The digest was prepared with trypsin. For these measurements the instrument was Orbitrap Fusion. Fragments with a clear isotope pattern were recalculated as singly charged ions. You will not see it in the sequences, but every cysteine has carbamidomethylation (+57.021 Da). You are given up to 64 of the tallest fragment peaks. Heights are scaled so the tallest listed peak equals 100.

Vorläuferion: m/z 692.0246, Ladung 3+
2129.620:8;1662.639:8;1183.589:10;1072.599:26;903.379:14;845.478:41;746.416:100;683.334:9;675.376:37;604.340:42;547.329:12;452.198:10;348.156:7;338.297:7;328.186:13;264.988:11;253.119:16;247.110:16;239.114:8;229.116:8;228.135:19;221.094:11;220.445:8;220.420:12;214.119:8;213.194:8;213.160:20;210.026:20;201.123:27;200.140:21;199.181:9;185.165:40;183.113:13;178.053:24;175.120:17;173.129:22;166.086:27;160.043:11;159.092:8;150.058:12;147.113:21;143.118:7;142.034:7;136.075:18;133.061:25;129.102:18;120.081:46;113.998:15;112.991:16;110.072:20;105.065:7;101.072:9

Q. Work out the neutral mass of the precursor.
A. 2073.052 Da = 3 × (m/z − 1.00728).

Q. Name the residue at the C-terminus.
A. R, arginine.

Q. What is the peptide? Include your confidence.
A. VM[Oxidation]TSGPENAVNLVAAGSTLAR
Est. probability: 0.99

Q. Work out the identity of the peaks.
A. 175.120 y1 | 183.113 b2-64 | 247.110 b2 | 348.156 b3 | 547.329 y5 | 604.340 y6 | 675.376 y7 | 746.416 y8 | 845.478 y9 | 903.379 b9 | 1072.599 y11

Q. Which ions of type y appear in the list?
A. y1, y5, y6, y7, y8, y9 and y11.

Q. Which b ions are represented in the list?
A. b2, b3 and b9.

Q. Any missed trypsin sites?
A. Zero.